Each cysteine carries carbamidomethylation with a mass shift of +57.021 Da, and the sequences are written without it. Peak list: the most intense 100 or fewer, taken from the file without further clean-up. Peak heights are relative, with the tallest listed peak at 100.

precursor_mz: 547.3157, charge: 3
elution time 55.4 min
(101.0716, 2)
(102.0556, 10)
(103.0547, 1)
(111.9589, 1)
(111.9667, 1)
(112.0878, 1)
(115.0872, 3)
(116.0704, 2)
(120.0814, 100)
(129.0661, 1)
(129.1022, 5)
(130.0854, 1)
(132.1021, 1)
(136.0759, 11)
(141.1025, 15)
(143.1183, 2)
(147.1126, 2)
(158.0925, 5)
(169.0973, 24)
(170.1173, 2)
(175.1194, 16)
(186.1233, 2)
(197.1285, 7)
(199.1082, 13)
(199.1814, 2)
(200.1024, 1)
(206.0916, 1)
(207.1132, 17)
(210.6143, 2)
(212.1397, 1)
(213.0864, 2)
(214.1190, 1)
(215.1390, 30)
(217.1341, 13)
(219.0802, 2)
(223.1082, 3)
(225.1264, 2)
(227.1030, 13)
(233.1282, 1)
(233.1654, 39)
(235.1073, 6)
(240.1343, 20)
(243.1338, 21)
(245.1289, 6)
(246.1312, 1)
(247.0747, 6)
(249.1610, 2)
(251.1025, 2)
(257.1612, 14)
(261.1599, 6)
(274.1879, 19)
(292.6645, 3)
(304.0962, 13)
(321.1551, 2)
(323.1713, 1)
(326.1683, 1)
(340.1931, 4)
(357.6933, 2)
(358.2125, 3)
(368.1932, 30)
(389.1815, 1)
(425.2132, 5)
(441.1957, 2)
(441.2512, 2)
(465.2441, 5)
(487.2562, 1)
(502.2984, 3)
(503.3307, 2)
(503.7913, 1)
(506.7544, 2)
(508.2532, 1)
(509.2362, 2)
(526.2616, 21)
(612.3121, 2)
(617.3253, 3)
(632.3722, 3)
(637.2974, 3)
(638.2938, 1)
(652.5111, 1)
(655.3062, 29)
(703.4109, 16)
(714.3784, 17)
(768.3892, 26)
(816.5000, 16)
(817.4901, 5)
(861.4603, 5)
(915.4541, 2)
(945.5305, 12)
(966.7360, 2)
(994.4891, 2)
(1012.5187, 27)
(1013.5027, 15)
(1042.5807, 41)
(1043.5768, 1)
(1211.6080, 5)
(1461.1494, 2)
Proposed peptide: ELLEIPELAESIKR 0.99
Molecular formula: C73H126N18O24 | Calculated mass: 1638.9192 Da | Cleavages seen: 8 of 13 | Precursor neutral mass: 1638.925 Da | Order taken from the database: E1-L2, L3-I5, S11-K13
What each peak is:
a1 102.0556
immonium R-NH3 112.0878
y1-NH3 158.0925
y1 175.1194
a2 215.1390
b2-H2O 225.1264
b2 243.1338
y4 503.3307
y5 632.3722
y6 703.4109
y7 816.5000
y8 945.5305
y9 1042.5807
y9 isotope 1043.5768
Further peaks fit a co-eluting peptide: FIPAAQPFLETSYR (3+, m/z 547.29): b2 261.1599, b3 358.2125, y3 425.2132, y4 526.2616, y5 655.3062, y6 768.3892, y7 915.4541, y10 1211.6080

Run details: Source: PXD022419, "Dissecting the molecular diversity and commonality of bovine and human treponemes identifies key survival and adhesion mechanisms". Recorded for this sample: organism: Treponema pedis; material: cell pellet. Proteolysis was carried out with trypsin. Acquired on Q Exactive.